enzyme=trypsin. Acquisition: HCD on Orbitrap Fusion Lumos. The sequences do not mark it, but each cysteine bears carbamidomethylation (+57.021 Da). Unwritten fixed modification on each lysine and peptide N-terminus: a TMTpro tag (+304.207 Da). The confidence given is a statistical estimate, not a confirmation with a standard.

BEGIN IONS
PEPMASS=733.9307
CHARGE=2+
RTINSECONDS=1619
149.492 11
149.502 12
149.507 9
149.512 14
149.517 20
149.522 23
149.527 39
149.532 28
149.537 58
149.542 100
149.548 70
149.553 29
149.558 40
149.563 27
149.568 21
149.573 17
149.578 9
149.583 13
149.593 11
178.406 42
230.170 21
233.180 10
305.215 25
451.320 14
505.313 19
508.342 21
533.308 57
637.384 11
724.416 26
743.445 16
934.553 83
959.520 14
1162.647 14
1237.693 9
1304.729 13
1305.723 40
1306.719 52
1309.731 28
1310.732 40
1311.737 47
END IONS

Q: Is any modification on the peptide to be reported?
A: Modifications to report: none.

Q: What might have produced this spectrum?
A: PMPLSEGK (99%)

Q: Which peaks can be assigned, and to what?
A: 305.22 is tag ion, 451.32 is y1, 505.31 is a2, 508.34 is y2, 533.31 is b2, 637.38 is y3, 724.42 is y4, 743.45 is b4, 934.55 is y6, 959.52 is b6

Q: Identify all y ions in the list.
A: y1, y2, y3, y4 and y6.

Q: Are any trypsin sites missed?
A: Zero.

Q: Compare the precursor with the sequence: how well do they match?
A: Compared with the calculated m/z (733.9303), the error amounts to +0.6 ppm.

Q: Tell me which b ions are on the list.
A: b2, b4 and b6.